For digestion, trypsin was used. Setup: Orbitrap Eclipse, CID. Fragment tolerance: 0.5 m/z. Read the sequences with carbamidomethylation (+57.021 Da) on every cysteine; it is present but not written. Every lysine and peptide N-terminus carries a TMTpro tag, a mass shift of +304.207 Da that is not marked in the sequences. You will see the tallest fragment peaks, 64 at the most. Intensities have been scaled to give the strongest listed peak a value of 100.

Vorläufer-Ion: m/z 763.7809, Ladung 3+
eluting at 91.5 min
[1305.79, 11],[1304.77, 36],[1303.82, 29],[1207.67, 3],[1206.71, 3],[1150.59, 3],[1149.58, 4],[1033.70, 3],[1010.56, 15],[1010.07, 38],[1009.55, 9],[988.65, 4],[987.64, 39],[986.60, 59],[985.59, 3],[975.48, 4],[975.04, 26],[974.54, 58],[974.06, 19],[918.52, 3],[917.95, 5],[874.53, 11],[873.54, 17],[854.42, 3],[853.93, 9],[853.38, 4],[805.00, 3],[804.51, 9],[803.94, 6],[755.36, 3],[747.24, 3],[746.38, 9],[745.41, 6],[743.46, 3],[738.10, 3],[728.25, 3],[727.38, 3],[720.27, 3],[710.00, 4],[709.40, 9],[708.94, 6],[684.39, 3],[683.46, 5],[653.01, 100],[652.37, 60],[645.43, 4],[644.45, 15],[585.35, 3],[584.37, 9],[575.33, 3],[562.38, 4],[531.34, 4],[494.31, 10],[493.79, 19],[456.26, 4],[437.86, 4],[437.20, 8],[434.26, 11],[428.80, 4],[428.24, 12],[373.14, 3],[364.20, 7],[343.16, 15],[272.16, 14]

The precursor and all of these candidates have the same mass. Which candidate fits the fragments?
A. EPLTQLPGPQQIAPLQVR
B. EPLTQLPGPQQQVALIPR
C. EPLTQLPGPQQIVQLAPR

EPLTQLPGPQQIVQLAPR, option C.

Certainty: near certain, 99%
Fragment annotation: y(2) = 272.16, y(3) = 343.16, y(4) = 456.26, y(5) = 584.37, y(6) = 683.46, y(10) = 1149.58, y(10)++ = 575.33, y(11) = 1206.71, y(12) = 1303.82, y(12)++ = 652.37, y(13)++ = 709.40, b(1) = 434.26, b(2) = 531.34, b(3) = 644.45, b(4) = 745.41, b(5) = 873.54, b(6) = 986.60, b(6)++ = 493.79, b(12)++ = 803.94, b(13)++ = 853.93, b(15)++ = 974.54, b(16)++ = 1010.07, b(4)-H2O = 727.38, y(5) 13C = 585.35, b(3) 13C = 645.43, y(6) 13C = 684.39, b(5) 13C = 874.53, b(6) 13C = 987.64, y(10) 13C = 1150.59